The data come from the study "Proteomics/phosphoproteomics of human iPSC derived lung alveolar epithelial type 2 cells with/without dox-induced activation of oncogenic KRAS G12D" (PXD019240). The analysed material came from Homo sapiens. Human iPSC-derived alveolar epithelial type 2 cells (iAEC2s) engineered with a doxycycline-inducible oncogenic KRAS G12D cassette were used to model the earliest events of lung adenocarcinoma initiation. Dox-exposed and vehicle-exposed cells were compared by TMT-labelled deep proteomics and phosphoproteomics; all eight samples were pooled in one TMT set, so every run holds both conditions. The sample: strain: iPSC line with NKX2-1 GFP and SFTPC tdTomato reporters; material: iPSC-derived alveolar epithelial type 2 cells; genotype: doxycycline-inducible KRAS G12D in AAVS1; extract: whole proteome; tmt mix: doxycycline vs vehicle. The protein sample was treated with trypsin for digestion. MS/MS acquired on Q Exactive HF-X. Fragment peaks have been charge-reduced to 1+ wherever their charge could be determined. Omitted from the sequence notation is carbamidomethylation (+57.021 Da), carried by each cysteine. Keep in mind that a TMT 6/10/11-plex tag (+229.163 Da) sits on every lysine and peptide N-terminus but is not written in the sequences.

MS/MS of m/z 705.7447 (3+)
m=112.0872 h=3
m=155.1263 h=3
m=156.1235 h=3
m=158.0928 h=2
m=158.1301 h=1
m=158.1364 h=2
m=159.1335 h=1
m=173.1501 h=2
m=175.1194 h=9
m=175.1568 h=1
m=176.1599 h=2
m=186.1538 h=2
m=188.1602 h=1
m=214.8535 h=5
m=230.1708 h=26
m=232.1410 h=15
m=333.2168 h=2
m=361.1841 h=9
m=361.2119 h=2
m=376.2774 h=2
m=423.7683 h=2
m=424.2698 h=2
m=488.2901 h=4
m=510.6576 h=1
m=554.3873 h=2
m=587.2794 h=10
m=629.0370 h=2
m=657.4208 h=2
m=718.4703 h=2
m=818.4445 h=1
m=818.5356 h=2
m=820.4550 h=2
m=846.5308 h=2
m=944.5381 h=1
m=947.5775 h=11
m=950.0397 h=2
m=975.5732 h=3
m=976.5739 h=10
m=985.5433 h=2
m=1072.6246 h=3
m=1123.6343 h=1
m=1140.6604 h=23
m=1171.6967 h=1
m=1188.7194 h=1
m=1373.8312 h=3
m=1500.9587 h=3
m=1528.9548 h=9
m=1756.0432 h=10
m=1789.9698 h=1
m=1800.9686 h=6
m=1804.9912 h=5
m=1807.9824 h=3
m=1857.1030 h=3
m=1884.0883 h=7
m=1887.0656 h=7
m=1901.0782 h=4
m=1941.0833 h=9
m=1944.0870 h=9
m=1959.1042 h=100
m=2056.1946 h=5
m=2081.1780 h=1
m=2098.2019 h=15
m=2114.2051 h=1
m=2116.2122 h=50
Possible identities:
- MKQEPVKPEEGR, probability 99%
Mods: only the fixed ones
Elemental formula: C84[13C]12H162N21[15N]3O26S
Theoretical neutral mass: 2114.2126 Da
Precursor mass error: -0.2 ppm
Protein match: Transforming protein RhoA (RHOA, P61586)
Protein positions: 134-145
Interpreted peaks:
imm. R-NH3 112.0872
y1-NH3 158.0928
y1 175.1194
tag ion 230.1708
y2 232.1410
a1 333.2168
y3 361.1841
b1 361.2119
b3²⁺ 423.7683
b3²⁺ 13C 424.2698
b4²⁺ 488.2901
PVK internal 554.3873
y5 587.2794
b2 718.4703
a3 818.5356
b3 846.5308
y6 944.5381
a4 947.5775
b4 975.5732
b5 1072.6246
y8-NH3 1123.6343
y8 1140.6604
b6 1171.6967
a7 1500.9587
b7 1528.9548
b10 1884.0883